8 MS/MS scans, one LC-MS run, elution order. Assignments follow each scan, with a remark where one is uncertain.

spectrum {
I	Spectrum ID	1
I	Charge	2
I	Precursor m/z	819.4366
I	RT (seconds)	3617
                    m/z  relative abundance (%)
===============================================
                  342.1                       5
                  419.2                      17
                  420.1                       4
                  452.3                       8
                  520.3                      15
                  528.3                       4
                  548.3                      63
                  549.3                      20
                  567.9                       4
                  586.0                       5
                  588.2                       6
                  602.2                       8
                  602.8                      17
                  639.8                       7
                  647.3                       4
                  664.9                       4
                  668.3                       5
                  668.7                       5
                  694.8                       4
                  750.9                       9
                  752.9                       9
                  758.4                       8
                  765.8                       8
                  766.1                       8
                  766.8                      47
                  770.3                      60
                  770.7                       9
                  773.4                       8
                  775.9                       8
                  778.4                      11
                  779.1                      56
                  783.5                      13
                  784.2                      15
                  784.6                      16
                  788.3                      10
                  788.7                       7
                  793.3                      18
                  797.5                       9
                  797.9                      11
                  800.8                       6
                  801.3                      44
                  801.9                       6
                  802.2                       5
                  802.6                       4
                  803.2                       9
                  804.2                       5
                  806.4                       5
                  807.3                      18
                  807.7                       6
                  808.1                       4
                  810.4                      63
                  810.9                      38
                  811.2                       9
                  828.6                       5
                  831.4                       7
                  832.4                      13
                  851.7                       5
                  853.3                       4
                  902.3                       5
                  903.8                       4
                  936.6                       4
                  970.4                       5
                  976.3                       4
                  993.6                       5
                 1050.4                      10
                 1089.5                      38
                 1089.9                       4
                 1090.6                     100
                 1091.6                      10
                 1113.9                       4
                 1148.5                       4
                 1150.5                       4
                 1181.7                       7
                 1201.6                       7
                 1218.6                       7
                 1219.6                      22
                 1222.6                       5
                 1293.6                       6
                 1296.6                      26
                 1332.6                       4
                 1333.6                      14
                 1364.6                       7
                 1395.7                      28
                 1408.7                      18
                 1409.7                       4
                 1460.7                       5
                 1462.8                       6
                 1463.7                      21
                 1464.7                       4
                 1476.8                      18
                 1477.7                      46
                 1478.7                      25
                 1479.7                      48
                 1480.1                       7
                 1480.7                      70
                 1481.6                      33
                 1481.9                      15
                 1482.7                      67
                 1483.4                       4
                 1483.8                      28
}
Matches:
1. [TMTpro]-NEPGEAFTAAAVR as its M+1 isotope | 30%
2. [TMTpro]-N[Deamidated]EPGEAFTAAAVR | 5%
3. something unlisted | 65%
A deamidated peptide is hard to tell from a heavier isotope of the unmodified one.
Fragment ions under the best match: 806.4 y8+ | 1089.5 y11+ | 1218.6 y12+ | 419.2 b1+ | 548.3 b2+ | 831.4 b5+ | 1150.5 b8+ | 1462.8 b12+ | 1201.6 y12-NH3+ | 520.3 a2+ | 810.4 precursor-H2O++ | 810.9 precursor-NH3++ | 420.1 b1+ iso1 | 549.3 b2+ iso1

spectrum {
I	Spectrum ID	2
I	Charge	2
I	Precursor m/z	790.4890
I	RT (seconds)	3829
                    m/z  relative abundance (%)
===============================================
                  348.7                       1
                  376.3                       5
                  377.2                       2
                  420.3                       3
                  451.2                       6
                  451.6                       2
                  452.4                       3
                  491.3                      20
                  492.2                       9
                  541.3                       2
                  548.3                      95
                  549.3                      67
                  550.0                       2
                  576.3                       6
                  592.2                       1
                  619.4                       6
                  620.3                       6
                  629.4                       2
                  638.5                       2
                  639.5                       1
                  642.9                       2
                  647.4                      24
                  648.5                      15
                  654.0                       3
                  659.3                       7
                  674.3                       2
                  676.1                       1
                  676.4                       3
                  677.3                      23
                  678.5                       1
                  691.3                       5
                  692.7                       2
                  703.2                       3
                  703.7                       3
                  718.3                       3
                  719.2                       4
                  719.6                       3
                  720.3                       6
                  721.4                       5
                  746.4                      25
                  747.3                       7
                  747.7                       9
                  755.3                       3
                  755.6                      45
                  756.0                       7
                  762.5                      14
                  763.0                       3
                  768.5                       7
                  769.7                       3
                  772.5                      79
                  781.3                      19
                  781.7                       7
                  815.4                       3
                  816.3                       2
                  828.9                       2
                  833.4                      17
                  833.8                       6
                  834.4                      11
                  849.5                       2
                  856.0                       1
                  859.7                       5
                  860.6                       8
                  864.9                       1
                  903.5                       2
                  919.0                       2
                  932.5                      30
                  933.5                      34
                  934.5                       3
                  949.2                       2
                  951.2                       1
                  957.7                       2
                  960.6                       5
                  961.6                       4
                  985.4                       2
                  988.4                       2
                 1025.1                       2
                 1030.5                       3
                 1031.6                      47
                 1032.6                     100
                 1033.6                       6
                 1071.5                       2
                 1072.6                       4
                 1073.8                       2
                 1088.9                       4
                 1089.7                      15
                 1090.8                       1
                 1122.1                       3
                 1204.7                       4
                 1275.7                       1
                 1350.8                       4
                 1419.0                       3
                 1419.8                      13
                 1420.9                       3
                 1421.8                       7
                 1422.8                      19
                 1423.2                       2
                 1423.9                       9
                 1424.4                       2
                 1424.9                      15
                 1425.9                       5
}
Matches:
1. [TMTpro]-ADQTIVVPK[TMTpro] as its M+1 isotope | 98%
Fragment ions: 451.2 y1+ | 548.3 y2+ | 647.4 y3+ | 746.4 y4+ | 859.7 y5+ | 960.6 y6+ | 376.3 b1+ | 491.3 b2+ | 619.4 b3+ | 720.3 b4+ | 833.4 b5+ | 932.5 b6+ | 1031.6 b7+ | 629.4 y3-H2O+ | 703.2 b4-NH3+ | 815.4 b5-H2O+ | 747.3 y4+ iso1 | 961.6 y6+ iso1

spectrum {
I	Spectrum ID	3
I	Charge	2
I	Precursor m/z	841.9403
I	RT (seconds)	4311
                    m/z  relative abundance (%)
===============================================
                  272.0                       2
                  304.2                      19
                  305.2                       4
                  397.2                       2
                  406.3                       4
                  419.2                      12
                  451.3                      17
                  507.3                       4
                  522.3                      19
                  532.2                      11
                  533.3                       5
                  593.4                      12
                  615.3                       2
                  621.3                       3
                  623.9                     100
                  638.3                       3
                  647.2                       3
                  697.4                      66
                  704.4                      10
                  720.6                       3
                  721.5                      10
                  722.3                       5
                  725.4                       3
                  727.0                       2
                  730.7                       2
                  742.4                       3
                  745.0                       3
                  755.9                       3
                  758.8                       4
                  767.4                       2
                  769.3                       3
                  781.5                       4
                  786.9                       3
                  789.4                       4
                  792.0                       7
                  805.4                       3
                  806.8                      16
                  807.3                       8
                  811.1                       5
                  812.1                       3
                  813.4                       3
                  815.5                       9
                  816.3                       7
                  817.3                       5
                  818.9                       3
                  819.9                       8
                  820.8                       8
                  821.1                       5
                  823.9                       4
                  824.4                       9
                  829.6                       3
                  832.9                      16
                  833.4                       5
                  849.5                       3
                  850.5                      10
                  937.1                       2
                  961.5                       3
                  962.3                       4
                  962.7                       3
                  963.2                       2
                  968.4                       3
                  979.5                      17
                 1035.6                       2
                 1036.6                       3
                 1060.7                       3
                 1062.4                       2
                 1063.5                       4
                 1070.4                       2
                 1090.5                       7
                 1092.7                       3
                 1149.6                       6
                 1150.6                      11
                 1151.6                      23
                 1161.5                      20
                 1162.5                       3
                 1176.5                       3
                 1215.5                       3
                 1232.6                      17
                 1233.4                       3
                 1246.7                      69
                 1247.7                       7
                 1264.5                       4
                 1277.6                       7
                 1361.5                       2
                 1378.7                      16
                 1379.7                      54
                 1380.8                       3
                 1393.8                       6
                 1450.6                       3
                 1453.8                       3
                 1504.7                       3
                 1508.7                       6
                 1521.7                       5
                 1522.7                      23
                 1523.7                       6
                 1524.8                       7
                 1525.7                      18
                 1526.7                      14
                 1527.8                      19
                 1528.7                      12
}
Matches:
1. [TMTpro]-TTLTQ[Deamidated]WDLDER | 85%
2. [TMTpro]-TTLTQWDLDER as its M+1 isotope | 5%
A deamidated peptide is hard to tell from a heavier isotope of the unmodified one.
Fragment ions under the best match: 304.2 y2+ | 419.2 y3+ | 532.2 y4+ | 647.2 y5+ | 1063.5 y8+ | 1176.5 y9+ | 1277.6 y10+ | 406.3 b1+ | 507.3 b2+ | 721.5 b4+ | 850.5 b5+ | 1036.6 b6+ | 1151.6 b7+ | 1379.7 b9+ | 1508.7 b10+ | 704.4 b4-NH3+ | 1246.7 b8-H2O+ | 832.9 precursor-H2O++ | 533.3 y4+ iso1 | 722.3 b4+ iso1 | 1380.8 b9+ iso1

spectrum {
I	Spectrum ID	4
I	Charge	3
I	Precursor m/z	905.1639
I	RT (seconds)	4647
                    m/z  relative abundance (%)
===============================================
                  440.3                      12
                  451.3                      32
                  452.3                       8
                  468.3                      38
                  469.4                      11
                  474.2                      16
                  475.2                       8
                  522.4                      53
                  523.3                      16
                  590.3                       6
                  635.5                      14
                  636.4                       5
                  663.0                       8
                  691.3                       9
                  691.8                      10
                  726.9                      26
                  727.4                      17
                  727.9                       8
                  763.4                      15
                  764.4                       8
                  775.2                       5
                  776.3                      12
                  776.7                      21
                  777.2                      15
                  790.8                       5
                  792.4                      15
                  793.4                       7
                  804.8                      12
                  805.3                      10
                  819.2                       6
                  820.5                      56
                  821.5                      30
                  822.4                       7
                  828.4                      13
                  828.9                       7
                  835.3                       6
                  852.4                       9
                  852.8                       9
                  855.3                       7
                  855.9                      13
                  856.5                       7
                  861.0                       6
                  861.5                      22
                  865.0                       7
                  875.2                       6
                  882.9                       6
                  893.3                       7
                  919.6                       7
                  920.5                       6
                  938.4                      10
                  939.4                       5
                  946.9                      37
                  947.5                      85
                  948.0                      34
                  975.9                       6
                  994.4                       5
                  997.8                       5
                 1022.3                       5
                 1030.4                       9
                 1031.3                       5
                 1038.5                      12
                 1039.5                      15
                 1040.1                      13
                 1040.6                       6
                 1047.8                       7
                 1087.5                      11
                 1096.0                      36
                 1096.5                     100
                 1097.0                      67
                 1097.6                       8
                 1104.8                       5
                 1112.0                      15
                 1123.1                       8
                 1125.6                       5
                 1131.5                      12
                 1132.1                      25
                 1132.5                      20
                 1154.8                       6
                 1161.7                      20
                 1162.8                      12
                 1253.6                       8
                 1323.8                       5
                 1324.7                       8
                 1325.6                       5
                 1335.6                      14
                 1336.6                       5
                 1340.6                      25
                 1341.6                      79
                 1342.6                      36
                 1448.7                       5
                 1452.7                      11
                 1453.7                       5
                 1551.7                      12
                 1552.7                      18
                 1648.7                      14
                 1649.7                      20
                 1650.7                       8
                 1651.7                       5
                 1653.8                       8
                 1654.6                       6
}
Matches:
1. [TMTpro]-EGDSVFVSGAAGAVGGQVGQIAK[TMTpro] as its M+1 isotope | 98%
Fragment ions: 451.3 y1+ | 522.4 y2+ | 635.5 y3+ | 763.4 y4+ | 820.5 y5+ | 919.6 y6+ | 1047.8 y7+ | 1104.8 y8+ | 1161.7 y9+ | 1112.0 y21++ | 792.4 b5+ | 1038.5 b7+ | 1125.6 b8+ | 1253.6 b10+ | 1324.7 b11+ | 663.0 b11++ | 691.8 b12++ | 1452.7 b13+ | 726.9 b13++ | 1551.7 b14+ | 776.7 b14++ | 804.8 b15++ | 947.5 b18++ | 1039.5 b20++ | 1096.5 b21++ | 452.3 y1+ iso1 | 523.3 y2+ iso1 | 636.4 y3+ iso1 | 764.4 y4+ iso1 | 793.4 b5+ iso1 | 821.5 y5+ iso1 | 1162.8 y9+ iso1 | 1325.6 b11+ iso1 | 1453.7 b13+ iso1

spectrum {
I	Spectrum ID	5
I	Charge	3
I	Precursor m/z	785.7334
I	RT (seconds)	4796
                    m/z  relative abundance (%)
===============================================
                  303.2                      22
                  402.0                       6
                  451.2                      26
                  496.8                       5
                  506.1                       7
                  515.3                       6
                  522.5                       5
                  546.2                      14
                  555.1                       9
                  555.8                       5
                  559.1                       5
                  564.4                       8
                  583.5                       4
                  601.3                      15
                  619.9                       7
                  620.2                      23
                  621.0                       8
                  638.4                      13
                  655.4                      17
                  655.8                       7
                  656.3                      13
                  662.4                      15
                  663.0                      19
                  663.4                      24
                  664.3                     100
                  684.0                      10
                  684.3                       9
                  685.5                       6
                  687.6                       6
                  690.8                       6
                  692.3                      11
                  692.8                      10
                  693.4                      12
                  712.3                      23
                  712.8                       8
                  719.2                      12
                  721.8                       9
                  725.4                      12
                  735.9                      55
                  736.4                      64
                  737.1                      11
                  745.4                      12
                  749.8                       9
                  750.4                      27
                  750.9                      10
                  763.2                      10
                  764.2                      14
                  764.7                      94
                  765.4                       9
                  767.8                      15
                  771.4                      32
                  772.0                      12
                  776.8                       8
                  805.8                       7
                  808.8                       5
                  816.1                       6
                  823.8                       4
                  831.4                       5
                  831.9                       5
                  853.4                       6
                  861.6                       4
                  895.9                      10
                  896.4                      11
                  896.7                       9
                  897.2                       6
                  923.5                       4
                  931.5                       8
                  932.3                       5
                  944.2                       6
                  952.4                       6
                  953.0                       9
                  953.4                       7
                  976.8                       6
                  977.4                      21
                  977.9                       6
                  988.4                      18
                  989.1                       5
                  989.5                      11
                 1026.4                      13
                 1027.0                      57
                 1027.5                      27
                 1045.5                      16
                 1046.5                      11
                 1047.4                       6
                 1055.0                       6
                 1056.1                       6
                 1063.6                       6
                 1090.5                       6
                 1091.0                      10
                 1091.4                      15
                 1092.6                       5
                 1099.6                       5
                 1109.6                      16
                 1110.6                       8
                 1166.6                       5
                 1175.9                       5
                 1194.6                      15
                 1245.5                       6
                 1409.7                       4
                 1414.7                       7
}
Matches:
1. [TMTpro]-IEASFASVEAGGDADDLVGAR as its M+1 isotope | 99%
Fragment ions: 303.2 y3+ | 515.3 y5+ | 745.4 y7+ | 931.5 y9+ | 988.4 y10+ | 1045.5 y11+ | 1245.5 y13+ | 923.5 b6+ | 1109.6 b8+ | 655.4 b10++ | 684.0 b11++ | 712.3 b12++ | 977.4 b17++ | 1027.0 b18++ | 1055.0 b19++ | 1091.0 b20++ | 932.3 y9+ iso1 | 1046.5 y11+ iso1 | 1110.6 b8+ iso1

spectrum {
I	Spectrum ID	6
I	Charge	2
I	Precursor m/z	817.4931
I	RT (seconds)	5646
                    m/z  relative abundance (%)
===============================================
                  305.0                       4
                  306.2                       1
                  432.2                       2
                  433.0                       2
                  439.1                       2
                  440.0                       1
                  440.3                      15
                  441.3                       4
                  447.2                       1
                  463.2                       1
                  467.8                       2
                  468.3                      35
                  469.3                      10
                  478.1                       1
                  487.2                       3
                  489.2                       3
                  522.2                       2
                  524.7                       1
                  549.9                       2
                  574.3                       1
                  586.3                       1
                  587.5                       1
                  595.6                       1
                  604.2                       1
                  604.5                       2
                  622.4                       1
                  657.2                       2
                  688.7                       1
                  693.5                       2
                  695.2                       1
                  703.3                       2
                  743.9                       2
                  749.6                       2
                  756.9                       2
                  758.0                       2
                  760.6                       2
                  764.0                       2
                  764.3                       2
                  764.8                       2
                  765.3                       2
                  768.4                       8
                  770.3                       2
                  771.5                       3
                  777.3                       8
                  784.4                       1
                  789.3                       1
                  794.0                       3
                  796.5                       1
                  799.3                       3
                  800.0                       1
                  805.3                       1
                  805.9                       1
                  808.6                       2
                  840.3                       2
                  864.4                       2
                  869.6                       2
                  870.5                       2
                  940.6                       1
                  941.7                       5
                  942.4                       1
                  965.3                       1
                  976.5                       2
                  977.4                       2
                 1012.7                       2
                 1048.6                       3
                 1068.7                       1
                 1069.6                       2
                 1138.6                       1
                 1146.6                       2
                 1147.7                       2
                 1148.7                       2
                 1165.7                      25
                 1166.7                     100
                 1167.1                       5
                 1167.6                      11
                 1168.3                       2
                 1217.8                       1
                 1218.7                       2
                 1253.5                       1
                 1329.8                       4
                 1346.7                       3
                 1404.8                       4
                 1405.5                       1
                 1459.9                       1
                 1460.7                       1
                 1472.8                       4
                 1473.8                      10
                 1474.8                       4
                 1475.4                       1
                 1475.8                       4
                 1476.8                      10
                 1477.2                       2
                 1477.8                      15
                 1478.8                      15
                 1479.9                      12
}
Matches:
1. [TMTpro]-YPGAAVLAVAGALR as its M+1 isotope | 99%
Fragment ions: 487.2 y5+ | 770.3 y8+ | 1165.7 y13+ | 468.3 b1+ | 1147.7 y13-H2O+ | 440.3 a1+

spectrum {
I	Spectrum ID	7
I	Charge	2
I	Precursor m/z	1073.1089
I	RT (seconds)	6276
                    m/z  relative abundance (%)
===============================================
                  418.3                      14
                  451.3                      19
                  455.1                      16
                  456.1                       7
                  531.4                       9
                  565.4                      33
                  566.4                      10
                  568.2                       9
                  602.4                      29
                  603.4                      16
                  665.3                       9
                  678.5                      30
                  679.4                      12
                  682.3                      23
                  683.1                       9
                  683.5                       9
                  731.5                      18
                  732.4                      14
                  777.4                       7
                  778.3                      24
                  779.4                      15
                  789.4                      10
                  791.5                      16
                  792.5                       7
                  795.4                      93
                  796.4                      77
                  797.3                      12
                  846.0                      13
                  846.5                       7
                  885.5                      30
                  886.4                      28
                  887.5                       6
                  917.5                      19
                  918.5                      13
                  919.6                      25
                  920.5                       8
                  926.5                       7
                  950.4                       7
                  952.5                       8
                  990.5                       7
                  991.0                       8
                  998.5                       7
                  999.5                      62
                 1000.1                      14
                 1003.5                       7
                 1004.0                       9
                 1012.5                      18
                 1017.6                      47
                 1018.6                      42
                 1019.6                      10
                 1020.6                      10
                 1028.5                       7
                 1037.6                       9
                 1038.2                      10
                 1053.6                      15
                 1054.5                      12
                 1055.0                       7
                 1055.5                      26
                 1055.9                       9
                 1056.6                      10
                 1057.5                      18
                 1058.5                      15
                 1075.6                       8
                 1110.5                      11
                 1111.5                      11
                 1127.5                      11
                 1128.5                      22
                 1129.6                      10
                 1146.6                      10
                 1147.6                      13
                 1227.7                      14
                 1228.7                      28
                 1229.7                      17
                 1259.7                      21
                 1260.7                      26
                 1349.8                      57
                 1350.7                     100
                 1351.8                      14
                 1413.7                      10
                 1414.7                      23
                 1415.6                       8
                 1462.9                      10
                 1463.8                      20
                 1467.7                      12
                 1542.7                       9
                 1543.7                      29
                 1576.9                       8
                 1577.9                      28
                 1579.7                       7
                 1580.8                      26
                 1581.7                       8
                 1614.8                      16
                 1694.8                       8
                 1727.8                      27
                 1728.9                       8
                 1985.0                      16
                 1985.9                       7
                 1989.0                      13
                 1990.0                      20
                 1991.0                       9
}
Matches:
1. [TMTpro]-ILAEWGTALPADLWQ[Deamidated]R | 70%
2. something unlisted | 30%
Fragment ions: 789.4 y6+ | 886.4 y7+ | 999.5 y8+ | 1228.7 y11+ | 1414.7 y12+ | 1543.7 y13+ | 1614.8 y14+ | 1727.8 y15+ | 418.3 b1+ | 531.4 b2+ | 602.4 b3+ | 731.5 b4+ | 917.5 b5+ | 1075.6 b7+ | 1146.6 b8+ | 1259.7 b9+ | 1542.7 b12+ | 1057.5 b7-H2O+ | 1128.5 b8-H2O+ | 887.5 y7+ iso1 | 918.5 b5+ iso1 | 1058.5 b7-H2O+ iso1 | 1129.6 b8-H2O+ iso1 | 1229.7 y11+ iso1 | 1415.6 y12+ iso1 | 1728.9 y15+ iso1

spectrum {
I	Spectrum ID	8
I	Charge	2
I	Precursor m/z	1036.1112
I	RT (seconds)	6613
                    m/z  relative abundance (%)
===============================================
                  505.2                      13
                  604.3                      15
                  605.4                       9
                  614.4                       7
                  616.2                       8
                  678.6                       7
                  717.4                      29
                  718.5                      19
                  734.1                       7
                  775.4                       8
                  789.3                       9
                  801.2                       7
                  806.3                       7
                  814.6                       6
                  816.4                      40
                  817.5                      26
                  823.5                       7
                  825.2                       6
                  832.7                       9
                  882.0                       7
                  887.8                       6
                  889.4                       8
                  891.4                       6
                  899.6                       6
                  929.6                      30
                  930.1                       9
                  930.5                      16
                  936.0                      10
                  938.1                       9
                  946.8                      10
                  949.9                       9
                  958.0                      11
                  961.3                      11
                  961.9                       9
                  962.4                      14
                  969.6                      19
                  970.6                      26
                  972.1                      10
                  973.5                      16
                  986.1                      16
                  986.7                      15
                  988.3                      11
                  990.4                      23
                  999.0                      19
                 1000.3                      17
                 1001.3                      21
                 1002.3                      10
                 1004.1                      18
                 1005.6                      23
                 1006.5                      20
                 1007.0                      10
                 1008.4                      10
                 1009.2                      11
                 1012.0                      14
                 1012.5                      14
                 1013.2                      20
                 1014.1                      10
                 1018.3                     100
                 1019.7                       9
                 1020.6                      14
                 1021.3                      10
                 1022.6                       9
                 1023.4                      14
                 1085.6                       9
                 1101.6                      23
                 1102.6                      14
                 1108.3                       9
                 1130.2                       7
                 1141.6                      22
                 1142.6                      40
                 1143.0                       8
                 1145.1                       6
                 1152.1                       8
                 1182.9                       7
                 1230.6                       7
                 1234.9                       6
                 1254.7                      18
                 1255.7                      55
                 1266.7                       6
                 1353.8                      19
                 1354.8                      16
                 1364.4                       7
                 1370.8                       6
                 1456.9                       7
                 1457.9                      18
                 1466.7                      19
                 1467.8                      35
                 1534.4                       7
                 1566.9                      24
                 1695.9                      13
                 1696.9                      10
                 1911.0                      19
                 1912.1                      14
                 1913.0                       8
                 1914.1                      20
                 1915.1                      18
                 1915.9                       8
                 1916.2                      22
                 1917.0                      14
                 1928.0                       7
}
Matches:
1. [TMTpro]-AEVLVLGDELLTAGLPR as its M+1 isotope | 99%
Fragment ions: 614.4 y6+ | 969.6 y9+ | 1141.6 y11+ | 1254.7 y12+ | 1353.8 y13+ | 1466.7 y14+ | 734.1 y14++ | 505.2 b2+ | 604.3 b3+ | 717.4 b4+ | 816.4 b5+ | 929.6 b6+ | 986.7 b7+ | 1101.6 b8+ | 1230.6 b9+ | 1456.9 b11+ | 823.5 y8-NH3+ | 817.5 b5+ iso1 | 1102.6 b8+ iso1 | 1354.8 y13+ iso1

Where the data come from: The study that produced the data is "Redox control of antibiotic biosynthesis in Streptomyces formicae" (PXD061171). This sample is of Streptomyces formicae origin. The sample: material: whole-cell biomass; medium: SFM agar; time: 5 days growth. Protein cleavage by trypsin. The instrument in this experiment was Orbitrap Eclipse; ions were fragmented by CID. Fragments were measured at unit resolution, so match them within 0.5 m/z.